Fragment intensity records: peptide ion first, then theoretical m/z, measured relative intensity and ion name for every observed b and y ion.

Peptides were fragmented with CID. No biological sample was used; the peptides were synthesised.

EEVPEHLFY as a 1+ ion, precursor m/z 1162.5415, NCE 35
805.388;100 y6
834.399;96 b7
981.468;92 b8
904.456;40 y7
721.315;22 b6
579.293;19 y4
1033.499;4 y8
708.335;1 y5
584.256;1 b5
358.161;1 b3
455.214;1 b4
442.234;1 y3
329.150;1 y2

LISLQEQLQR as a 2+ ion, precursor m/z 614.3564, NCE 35
1001.537;100 y8
801.421;45 y6
673.363;42 y5
501.272;38 y8(2+)
544.320;22 y4
303.178;20 y2
416.262;20 y3
227.175;18 b2
914.505;15 y7
1053.594;13 b9
555.350;11 b5
925.535;11 b8
812.451;10 b7
314.207;10 b3
684.393;7 b6
401.214;7 y6(2+)
557.814;5 y9(2+)
427.292;4 b4
457.756;3 y7(2+)
175.119;3 y1
1114.621;1 y9
337.185;1 y5(2+)

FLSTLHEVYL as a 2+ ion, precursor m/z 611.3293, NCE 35
927.493;100 b8
545.782;60 b9(2+)
295.165;53 y2
961.499;33 y8
1090.557;32 b9
261.160;8 b2
523.276;8 y4
464.250;5 b8(2+)
660.335;4 y5
874.467;4 y7
828.425;3 b7
699.382;3 b6
481.253;2 y8(2+)
348.192;2 b3
773.419;2 y6
562.324;2 b5
350.195;1 b6(2+)
394.234;1 y3
1074.583;1 y9
537.795;1 y9(2+)
449.239;1 b4
414.716;1 b7(2+)
437.737;1 y7(2+)
387.213;1 y6(2+)

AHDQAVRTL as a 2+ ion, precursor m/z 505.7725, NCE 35
802.442;100 y7
488.319;99 y4
209.103;54 b2
470.254;45 y8(2+)
389.251;42 y3
389.701;42 b7(2+)
687.415;32 y6
440.225;26 b8(2+)
324.130;20 b3
559.356;17 y5
622.294;17 b6
523.226;11 b5
452.189;10 b4
778.395;4 b7
233.150;2 y2
262.117;1 b5(2+)
879.443;1 b8
939.501;1 y8
244.663;1 y4(2+)

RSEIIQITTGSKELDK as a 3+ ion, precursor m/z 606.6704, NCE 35
727.410;100 b6
836.449;79 b15(2+)
978.510;59 y9
486.267;58 b4
877.463;58 y8
776.415;57 y7
599.351;50 b5
840.494;44 b7
489.759;38 y9(2+)
722.394;21 b13(2+)
439.235;20 y8(2+)
546.301;19 y10(2+)
1091.594;15 y10
719.393;15 y6
504.266;13 y4
941.541;12 b8
420.751;11 b7(2+)
364.208;11 b6(2+)
778.936;10 b14(2+)
375.224;10 y3
723.414;9 y13(2+)
373.183;9 b3
300.179;8 b5(2+)
388.711;8 y7(2+)
632.361;7 y5
262.140;6 y2
1042.589;4 b9
1186.643;4 b11
666.872;3 y12(2+)
831.451;2 y15(2+)
550.309;2 b10(2+)
1099.611;2 b10
1219.653;2 y11
244.140;2 b2
521.798;1 b9(2+)
593.825;1 b11(2+)
360.200;1 y6(2+)
657.872;1 b12(2+)
187.095;1 b3(2+)
316.684;1 y5(2+)
1314.738;1 b12
1332.737;1 y12
188.116;1 y3(2+)
610.330;1 y11(2+)

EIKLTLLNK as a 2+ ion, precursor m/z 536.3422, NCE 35
471.821;100 y8(2+)
701.456;46 y6
415.279;45 y7(2+)
588.372;38 y5
829.551;21 y7
261.156;13 y2
811.529;12 b7
487.324;12 y4
374.240;9 y3
371.229;8 b3
925.572;8 b8
484.313;7 b4
243.134;5 b2
244.166;4 y4(2+)
698.445;2 b6
585.361;2 b5
463.289;1 b8(2+)
942.635;1 y8
293.184;1 b5(2+)

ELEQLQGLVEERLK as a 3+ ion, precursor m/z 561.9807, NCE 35
592.854;100 y10(2+)
536.311;88 y9(2+)
656.883;79 y11(2+)
472.282;48 y8(2+)
721.404;41 y12(2+)
712.873;12 b12(2+)
387.229;5 y6(2+)
337.695;3 y5(2+)
243.134;1 b2
443.771;1 y7(2+)
372.177;1 b3
613.319;1 b5
273.174;1 y4(2+)
500.235;1 b4
260.197;1 y2
674.383;1 y5
416.298;1 y3
798.399;1 b7
777.946;1 y13(2+)
773.452;1 y6
741.378;1 b6
943.557;1 y8

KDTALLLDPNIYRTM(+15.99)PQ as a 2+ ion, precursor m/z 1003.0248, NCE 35
1135.556;100 y9
870.493;79 b8
1250.583;25 y10
755.466;16 b7
1363.667;15 y11
881.464;14 y15(2+)
642.382;10 b6
1476.752;7 y12
811.377;6 y6
529.298;5 b5
1194.673;4 b11
1761.920;4 y15
929.990;4 b16(2+)
757.422;3 b13(2+)
648.313;3 y5
1357.736;2 b12
1038.504;2 y8
1589.836;2 y13
1513.837;2 b13
924.461;1 y7
738.879;1 y12(2+)
625.795;1 y10(2+)
938.977;1 y16(2+)
1081.589;1 b10
1614.885;1 b14
484.277;1 b9(2+)
416.214;1 b4
1660.873;1 y14
807.946;1 b14(2+)
967.546;1 b9
568.282;1 y9(2+)
541.298;1 b10(2+)
345.177;1 b3
391.165;1 y3
679.372;1 b12(2+)
1876.947;1 y16
795.421;1 y13(2+)
682.337;1 y11(2+)
492.212;1 y4
519.755;1 y8(2+)
1858.973;1 b16

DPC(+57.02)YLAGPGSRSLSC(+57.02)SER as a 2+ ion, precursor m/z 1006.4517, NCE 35
900.412;100 y16(2+)
931.398;35 b9
838.372;35 y7
919.396;26 b17(2+)
820.396;21 y15(2+)
1837.784;14 b17
720.302;13 b6
1461.679;12 b14
777.324;11 b7
638.256;9 y5
536.181;8 b4
649.265;8 b5
751.340;7 y6
551.224;7 y4
738.865;5 y14(2+)
1174.531;5 b11
1261.563;5 b12
1235.580;4 y11
854.875;4 b16(2+)
731.343;4 b14(2+)
373.118;3 b3
391.194;3 y3
1374.647;3 b13
1292.601;2 y12
587.769;2 b11(2+)
304.162;2 y2
1138.527;2 y10
994.473;2 y8
631.285;1 b12(2+)
1081.505;1 y9
687.827;1 b13(2+)
541.256;1 y9(2+)
811.359;1 b15(2+)
1363.638;1 y13
569.767;1 y10(2+)

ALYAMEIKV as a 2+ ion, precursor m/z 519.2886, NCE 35
460.749;100 b8(2+)
792.396;77 b7
853.449;70 y7
920.491;44 b8
427.228;28 y7(2+)
550.269;26 b5
690.385;25 y6
246.181;23 y2
619.348;20 y5
185.128;16 b2
419.229;16 b4
679.312;15 b6
348.192;14 b3
488.308;11 y4
359.265;7 y3
483.770;2 y8(2+)
966.533;1 y8
310.178;1 y5(2+)

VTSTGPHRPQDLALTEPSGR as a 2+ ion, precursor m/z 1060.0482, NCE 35
1176.576;100 b11
943.521;97 y9
944.482;38 b18(2+)
1703.871;33 b16
1283.659;28 y12
416.225;23 y4
836.437;12 b8
837.440;9 y15(2+)
1473.781;6 b14
830.437;6 y8
865.950;5 y16(2+)
680.336;5 b7
680.852;5 b13(2+)
759.400;4 y7
1289.660;4 b12
646.315;4 y6
1944.977;4 b19
1360.697;4 b13
545.268;3 y5
787.918;2 b15(2+)
1574.828;2 b15
720.384;2 y13(2+)
916.474;2 y17(2+)
645.333;2 b12(2+)
972.992;2 b19(2+)
1439.760;1 y13
737.394;1 b14(2+)
900.966;1 b17(2+)
1186.606;1 y11
531.278;1 b10(2+)
1673.872;1 y15
1061.549;1 b10
642.333;1 y12(2+)
1010.514;1 y19(2+)
543.277;1 b6
1576.819;1 y14
446.225;1 b5
1831.941;1 y17
1918.973;1 y18
1730.893;1 y16